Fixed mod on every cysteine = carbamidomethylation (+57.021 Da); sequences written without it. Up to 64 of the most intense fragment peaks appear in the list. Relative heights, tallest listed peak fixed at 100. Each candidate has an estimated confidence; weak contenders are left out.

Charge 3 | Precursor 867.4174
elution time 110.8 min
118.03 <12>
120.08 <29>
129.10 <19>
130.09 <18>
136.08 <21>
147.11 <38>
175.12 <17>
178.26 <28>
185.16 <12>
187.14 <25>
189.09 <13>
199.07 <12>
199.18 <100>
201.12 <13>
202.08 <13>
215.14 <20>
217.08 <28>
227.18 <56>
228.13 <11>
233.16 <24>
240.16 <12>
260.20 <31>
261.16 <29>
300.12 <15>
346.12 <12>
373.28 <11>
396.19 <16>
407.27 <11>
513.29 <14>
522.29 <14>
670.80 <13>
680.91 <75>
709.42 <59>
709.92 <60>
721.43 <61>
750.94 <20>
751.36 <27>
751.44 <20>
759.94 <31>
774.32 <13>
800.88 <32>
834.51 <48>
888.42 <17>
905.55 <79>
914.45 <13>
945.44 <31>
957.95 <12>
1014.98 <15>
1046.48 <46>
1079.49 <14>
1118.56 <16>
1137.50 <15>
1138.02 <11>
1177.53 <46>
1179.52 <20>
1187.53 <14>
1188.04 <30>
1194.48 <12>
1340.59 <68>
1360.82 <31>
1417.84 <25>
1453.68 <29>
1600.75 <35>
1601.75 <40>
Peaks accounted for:
147.11: y1
260.20: y2
407.27: y3
522.29: y4
751.36: y7
888.42: y8
945.44: y9
1046.48: y10
1177.53: y11
1340.59: y12
670.80: y12^2
1453.68: y13
1600.75: y14
800.88: y14^2
914.45: y16^2
957.95: y17^2
1014.98: y18^2
1079.49: y19^2
1187.53: y21^2
227.18: b2
129.10: y1-18
130.09: y1-17
199.18: a2
187.14: int. LT-28
189.09: int. TD-28
199.07: int. TD-18
202.08: int. NS
215.14: int. LT
217.08: int. TD
228.13: int. NI
233.16: int. IF-28
261.16: int. IF
346.12: int. TDE
120.08: imm F
136.08: imm Y
1188.04: y21^2 M+1
1601.75: y14 M+1
Candidate: LLTDENSNIFIYMTGHGGDDFLK
Certainty: 0.99
Mods: none; Molecular formula: C116H174N28O38S; Theoretical neutral mass: 2599.2265 Da; Precursor error: +1.5 ppm; Share of listed intensity explained: 57%; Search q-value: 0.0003; Taxon: Saccharomyces cerevisiae; Observed mass: 2599.230 Da; Residues the ladder does not order: T3-D4, N8-I9, G17-D19

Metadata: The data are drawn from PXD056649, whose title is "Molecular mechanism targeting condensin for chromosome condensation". Sample origin: Saccharomyces cerevisiae. Purified proteins crosslinked with BS3 (or EDC/NHS), resolved by SDS-PAGE, bands reduced, alkylated, digested with GluC plus trypsin or trypsin only; EASY-Spray 50 cm C18 nanoLC, Orbitrap Fusion Lumos, high/high MS and MS2 in Orbitrap. Conditions of this sample: material: recombinant full-length Sgo1 with condensin holo-complex; treatment: BS3 crosslinking; extract: gel band, GluC then trypsin digest. Protease: trypsin. Mass spectrometer used: Orbitrap Fusion Lumos.